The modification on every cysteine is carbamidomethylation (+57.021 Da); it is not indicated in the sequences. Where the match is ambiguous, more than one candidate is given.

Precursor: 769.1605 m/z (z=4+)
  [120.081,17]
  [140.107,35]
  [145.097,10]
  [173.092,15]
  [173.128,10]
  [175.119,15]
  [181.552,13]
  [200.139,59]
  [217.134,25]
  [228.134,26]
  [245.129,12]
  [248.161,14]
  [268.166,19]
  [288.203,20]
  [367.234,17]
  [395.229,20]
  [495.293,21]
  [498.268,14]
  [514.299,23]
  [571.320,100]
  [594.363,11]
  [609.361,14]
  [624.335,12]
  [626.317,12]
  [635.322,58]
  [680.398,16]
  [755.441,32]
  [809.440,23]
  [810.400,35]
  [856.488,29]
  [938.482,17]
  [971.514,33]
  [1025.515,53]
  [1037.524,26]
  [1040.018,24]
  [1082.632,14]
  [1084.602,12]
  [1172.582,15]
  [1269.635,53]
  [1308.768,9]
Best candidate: TATESFASDPILYRPVAVALDTK[Propionyl]GPEIR, 40%
Explained peaks:
  [120.081,17] [imm. F]
  [140.107,35] [none]
  [145.097,10] [a2]
  [173.092,15] [b2]
  [173.128,10] [none]
  [175.119,15] [y1]
  [181.552,13] [none]
  [200.139,59] [none]
  [217.134,25] [none]
  [228.134,26] [none]
  [245.129,12] [none]
  [248.161,14] [none]
  [268.166,19] [PVA internal]
  [288.203,20] [y2]
  [367.234,17] [PVAV internal]
  [395.229,20] [none]
  [495.293,21] [none]
  [498.268,14] [none]
  [514.299,23] [y4]
  [571.320,100] [y5]
  [594.363,11] [none]
  [609.361,14] [none]
  [624.335,12] [none]
  [626.317,12] [none]
  [635.322,58] [none]
  [680.398,16] [none]
  [755.441,32] [y6]
  [809.440,23] [none]
  [810.400,35] [none]
  [856.488,29] [y7]
  [938.482,17] [none]
  [971.514,33] [y8]
  [1025.515,53] [none]
  [1037.524,26] [none]
  [1040.018,24] [none]
  [1082.632,14] [y19²⁺]
  [1084.602,12] [y9]
  [1172.582,15] [none]
  [1269.635,53] [none]
  [1308.768,9] [none]

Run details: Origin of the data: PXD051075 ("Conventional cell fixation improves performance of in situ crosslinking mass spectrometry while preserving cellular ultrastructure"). Species in the dataset: Escherichia coli and Homo sapiens. Recorded for this sample: strain: A549; material: cells; treatment: no fixation; dose: 1 mM labeling reagent; time: 30 min labeling; medium: Ham's F-12K with 10% FBS. Proteolysis: trypsin. The instrument was Orbitrap Eclipse, and the fragmentation method was HCD.